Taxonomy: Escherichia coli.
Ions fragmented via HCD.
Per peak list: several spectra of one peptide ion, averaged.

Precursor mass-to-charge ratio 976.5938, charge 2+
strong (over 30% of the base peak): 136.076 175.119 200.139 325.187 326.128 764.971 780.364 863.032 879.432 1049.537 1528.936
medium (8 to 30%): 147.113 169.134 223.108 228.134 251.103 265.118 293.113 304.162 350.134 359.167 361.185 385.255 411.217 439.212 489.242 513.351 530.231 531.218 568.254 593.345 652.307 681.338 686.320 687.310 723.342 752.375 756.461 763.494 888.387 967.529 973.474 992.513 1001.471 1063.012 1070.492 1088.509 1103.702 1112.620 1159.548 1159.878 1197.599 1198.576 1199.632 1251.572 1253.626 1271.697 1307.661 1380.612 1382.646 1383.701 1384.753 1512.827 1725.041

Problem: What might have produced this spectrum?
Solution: NLPVPTNLNLIHLKPLR [very strong, 99%]

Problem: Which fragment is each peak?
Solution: 764.971 -> y_13^2, 1528.936 -> y_13, 175.119 -> y_1, 200.139 -> a_2, 863.032 -> y_15^2, 325.187 -> b_3, 228.134 -> b_2, 385.255 -> y_3, 763.494 -> y_6, 1725.041 -> y_15, 756.461 -> y_13-NH3^2, 513.351 -> y_4, 1103.702 -> y_9

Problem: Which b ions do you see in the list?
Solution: b2 and b3.